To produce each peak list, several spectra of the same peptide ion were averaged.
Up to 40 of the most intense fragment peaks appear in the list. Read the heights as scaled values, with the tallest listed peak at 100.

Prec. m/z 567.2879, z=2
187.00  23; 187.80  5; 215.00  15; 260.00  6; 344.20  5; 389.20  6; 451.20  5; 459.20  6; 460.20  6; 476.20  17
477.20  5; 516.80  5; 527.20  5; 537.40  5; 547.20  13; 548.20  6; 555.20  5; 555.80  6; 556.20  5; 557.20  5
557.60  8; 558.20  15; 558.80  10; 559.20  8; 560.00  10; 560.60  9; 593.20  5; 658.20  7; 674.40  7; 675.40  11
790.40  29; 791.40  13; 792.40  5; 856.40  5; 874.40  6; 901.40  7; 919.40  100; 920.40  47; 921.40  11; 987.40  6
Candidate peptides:
1. TLEDQASELK - 99%
Chemical formula: C47H80N12O20; Cleavages seen: 9 of 9
Matched peaks: y2+ (260.00), y3+ (389.20), y4+ (476.20), y5+ (547.20), y6+ (675.40), y7+ (790.40), y8+ (919.40), y9++ (516.80), b2+ (215.00), b3+ (344.20), b8+ (874.40), b9+ (987.40), y8-H2O+ (901.40), b8-H2O+ (856.40), a2+ (187.00), precursor-H2O++ (558.20), y4+ isotope (477.20), y5+ isotope (548.20), y7+ isotope (791.40), y8+ isotope (920.40)

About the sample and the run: This sample is of Danio rerio origin. Spectra were acquired by CID fragmentation. Expect fragment mass errors of up to 0.5 m/z.